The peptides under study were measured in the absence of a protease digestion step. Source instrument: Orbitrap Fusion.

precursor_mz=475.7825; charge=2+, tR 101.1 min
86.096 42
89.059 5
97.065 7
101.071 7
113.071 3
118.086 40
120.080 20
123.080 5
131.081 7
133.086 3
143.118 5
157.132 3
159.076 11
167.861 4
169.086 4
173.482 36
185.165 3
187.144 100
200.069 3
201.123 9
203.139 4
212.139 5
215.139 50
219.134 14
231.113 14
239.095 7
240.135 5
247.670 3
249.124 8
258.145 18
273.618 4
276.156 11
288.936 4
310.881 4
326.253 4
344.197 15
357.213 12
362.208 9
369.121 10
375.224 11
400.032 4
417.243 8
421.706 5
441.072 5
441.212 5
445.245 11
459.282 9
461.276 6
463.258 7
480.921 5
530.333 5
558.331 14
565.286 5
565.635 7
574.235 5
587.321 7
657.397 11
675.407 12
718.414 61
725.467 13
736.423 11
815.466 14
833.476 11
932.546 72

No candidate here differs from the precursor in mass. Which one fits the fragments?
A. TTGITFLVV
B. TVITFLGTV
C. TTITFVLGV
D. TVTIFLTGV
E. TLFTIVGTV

Option: E; peptide: TLFTIVGTV. Count the b and y ions that match: 2 for A, 6 for B, 2 for C, 5 for D and 10 for E.

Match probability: 99%
Explained peaks: 86.096 immonium L/I; 118.086 y1; 120.080 immonium F; 131.081 int GT-CO; 159.076 int GT; 187.144 a2; 201.123 y2-H2O; 215.139 b2; 219.134 y2; 231.113 int FT-H2O; 249.124 int FT; 258.145 y3-H2O; 276.156 y3; 344.197 b3-H2O; 357.213 y4-H2O; 362.208 b3; 375.224 y4; 445.245 b4-H2O; 461.276 int FTIV; 463.258 b4; 558.331 b5-H2O; 657.397 b6-H2O; 675.407 b6; 718.414 y7-H2O; 736.423 y7; 815.466 b8-H2O; 833.476 b8